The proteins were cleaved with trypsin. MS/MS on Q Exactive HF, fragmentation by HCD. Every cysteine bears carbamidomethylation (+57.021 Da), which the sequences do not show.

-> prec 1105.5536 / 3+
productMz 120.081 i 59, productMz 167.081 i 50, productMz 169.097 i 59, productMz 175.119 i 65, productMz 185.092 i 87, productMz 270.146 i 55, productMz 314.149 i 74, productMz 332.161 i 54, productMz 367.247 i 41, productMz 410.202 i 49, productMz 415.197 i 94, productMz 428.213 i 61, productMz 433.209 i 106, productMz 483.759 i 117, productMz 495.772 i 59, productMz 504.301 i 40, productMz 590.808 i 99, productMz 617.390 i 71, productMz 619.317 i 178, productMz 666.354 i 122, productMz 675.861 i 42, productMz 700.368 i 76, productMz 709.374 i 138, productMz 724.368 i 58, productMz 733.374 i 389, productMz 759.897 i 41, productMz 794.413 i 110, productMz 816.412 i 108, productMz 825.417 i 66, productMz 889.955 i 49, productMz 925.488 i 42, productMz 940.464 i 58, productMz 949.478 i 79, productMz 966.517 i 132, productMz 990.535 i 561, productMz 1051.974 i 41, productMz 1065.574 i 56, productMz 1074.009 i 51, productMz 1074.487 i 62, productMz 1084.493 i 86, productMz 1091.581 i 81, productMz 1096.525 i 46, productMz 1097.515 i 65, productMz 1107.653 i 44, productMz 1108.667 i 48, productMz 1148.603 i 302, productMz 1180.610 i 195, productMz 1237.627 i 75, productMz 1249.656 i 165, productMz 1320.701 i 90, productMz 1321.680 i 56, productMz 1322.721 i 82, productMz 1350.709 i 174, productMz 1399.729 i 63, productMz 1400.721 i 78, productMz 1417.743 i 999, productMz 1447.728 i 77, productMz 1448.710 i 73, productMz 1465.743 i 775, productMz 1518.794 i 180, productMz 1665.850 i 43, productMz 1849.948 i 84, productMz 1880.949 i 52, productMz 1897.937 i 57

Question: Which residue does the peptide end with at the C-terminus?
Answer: Arginine, R.

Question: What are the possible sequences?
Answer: {"RPIHLSFDVDGLDPSFTPATGTPVQGGLTYR": 0.90}

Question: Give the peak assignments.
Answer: {"imm F": 120.08, "internal PS-H2O": 167.08, "internal PA": 169.10, "y1": 175.12, "internal PS": 185.09, "internal TPA": 270.15, "internal PSF-H2O": 314.15, "internal PSF": 332.16, "b3": 367.25, "internal PATGT": 428.21, "internal PSFT": 433.21, "b8 2+": 483.76, "y9 2+": 495.77, "b4": 504.30, "b10 2+": 590.81, "b5": 617.39, "b11 2+": 619.32, "y6": 666.35, "b12 2+": 675.86, "y14-H2O 2+": 700.37, "y14 2+": 709.37, "b13-H2O 2+": 724.37, "b13 2+": 733.37, "y15 2+": 759.90, "y7": 794.41, "b15-H2O 2+": 816.41, "b15 2+": 825.42, "b16-H2O 2+": 889.96, "y18 2+": 925.49, "b17-H2O 2+": 940.46, "b17 2+": 949.48, "b8": 966.52, "y9": 990.54, "b9": 1065.57, "y10": 1091.58, "y11": 1148.60, "b10": 1180.61, "b11": 1237.63, "y12": 1249.66, "y13": 1320.70, "a12": 1322.72, "b12": 1350.71, "y14-H2O": 1399.73, "y14-NH3": 1400.72, "y14": 1417.74, "b13-H2O": 1447.73, "b13-NH3": 1448.71, "b13": 1465.74, "y15": 1518.79, "y16": 1665.85, "y18": 1849.95, "b17": 1897.94}

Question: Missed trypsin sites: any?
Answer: No missed sites.